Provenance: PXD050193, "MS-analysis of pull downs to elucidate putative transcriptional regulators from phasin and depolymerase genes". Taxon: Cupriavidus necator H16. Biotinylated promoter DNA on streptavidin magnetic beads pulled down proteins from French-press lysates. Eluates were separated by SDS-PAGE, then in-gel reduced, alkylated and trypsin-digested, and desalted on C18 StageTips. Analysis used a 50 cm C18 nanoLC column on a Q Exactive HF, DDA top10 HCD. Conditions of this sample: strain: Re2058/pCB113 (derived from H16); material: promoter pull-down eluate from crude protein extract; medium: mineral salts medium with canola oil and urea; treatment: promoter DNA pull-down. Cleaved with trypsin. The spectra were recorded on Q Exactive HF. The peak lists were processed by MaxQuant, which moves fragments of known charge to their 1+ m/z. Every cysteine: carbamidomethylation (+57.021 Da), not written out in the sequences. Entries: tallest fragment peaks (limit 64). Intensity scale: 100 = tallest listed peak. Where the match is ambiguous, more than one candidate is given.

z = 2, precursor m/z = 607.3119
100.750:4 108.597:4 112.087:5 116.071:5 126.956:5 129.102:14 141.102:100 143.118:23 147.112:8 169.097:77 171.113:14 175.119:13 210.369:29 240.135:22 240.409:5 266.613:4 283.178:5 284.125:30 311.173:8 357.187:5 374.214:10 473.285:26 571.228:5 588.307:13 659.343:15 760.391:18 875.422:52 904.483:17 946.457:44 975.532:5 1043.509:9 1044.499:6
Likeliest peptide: VAPADTADVAQR
Match confidence: secure, 99%
Mods: none
Formula: C50H84N16O19
Theoretical neutral mass: 1212.6099 Da
Precursor mass error: -0.5 ppm
Intensity explained: 79%
Bonds covered: 9 of 11
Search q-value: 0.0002
Observed mass: 1212.609 Da
Fragment ions: y_1 = 175.119 | y_3 = 374.214 | y_4 = 473.285 | y_5 = 588.307 | y_6 = 659.343 | y_7 = 760.391 | y_8 = 875.422 | y_9 = 946.457 | y_10 = 1043.509 | b_2 = 171.113 | y_3-17 = 357.187 | a_2 = 143.118 | int AP-28 = 141.102 | int AP = 169.097 | int APA = 240.135 | int PAD = 284.125 | immonium R-17 = 112.087